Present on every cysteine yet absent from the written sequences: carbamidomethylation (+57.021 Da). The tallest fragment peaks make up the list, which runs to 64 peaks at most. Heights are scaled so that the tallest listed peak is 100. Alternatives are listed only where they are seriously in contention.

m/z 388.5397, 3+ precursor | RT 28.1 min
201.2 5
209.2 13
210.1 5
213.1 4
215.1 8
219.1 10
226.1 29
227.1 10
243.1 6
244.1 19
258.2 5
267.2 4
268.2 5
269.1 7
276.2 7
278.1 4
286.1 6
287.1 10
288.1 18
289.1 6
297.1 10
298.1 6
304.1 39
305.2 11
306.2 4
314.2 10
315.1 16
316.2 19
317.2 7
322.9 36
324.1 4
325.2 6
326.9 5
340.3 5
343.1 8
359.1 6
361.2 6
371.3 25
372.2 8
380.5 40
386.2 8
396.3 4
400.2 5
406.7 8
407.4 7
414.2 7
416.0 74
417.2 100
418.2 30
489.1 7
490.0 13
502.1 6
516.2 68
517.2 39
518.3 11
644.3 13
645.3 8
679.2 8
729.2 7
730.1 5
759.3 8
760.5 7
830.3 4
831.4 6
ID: EGFADKVIER [near certain, 99%]
PTMs: none
Molecular formula: C51H82N14O17
Calculated monoisotopic mass: 1162.5982 Da
Bonds covered: 6 of 9
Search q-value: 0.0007
Species: Bacillus subtilis
Neutral mass: 1162.597 Da
Matched peaks:
y(3)++	209.2
y(2)-H2O	286.1
y(2)-NH3	287.1
y(2)	304.1
y(5)++	322.9
y(6)-H2O++	371.3
y(6)++	380.5
y(7)-H2O++	406.7
y(7)++	416.0
y(3)	417.2
y(3) isotope	418.2
y(4)	516.2
y(5)	644.3
y(6)	759.3
y(7)	830.3

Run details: This sample is of Bacillus subtilis subsp. subtilis NCIB 3610 = ATCC 6051 = DSM 10 origin. The sample was digested using trypsin. Ion dissociation was performed by HCD. The fragment scans are low resolution (about ±0.5 m/z).